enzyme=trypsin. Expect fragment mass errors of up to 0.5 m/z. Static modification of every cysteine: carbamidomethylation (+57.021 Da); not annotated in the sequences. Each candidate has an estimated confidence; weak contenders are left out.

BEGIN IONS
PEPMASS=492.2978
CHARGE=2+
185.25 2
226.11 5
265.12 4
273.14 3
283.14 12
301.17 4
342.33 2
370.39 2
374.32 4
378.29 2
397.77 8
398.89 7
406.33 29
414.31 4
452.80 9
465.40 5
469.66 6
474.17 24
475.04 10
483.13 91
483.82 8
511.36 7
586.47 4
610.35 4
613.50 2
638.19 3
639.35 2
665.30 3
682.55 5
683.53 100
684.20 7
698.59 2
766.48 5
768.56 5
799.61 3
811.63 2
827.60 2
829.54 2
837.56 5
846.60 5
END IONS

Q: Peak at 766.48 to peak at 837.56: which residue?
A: Delta = 71.08; match: alanine (A) (residue mass 71.04).

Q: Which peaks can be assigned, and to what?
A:
* 273.14 = a3+
* 283.14 = b3-H2O+
* 301.17 = b3+
* 370.39 = a4+
* 374.32 = y4+
* 406.33 = y8++
* 483.13 = precursor-H2O++
* 586.47 = y6+
* 610.35 = b6+
* 683.53 = y7+
* 766.48 = b8+
* 811.63 = y8+
* 837.56 = b9+

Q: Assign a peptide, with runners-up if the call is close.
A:
#1 GDKPVLGVAK (99%)

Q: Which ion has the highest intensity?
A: The peak at m/z 683.53 comes from y7+, that is, the last 7 residues (PVLGVAK), charge 1+.